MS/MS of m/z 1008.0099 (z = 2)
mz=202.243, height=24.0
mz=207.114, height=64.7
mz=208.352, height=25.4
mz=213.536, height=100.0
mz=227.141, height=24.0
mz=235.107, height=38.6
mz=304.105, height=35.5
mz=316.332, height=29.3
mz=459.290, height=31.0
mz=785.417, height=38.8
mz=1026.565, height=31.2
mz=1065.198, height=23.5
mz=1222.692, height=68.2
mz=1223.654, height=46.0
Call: AYEAQTEPVLQYYQK[Propionyl]K 0.35
Neutral mass: 2014.005 Da
Fragment assignments: 207.11 a_2 | 235.11 b_2 | 459.29 y_3 | 785.42 y_5 | 1026.57 y_7 | 1222.69 y_9

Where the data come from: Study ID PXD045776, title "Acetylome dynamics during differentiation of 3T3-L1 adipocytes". This one is from Mus musculus. enzyme=trypsin. The experiment used Q Exactive HF as its mass spectrometer.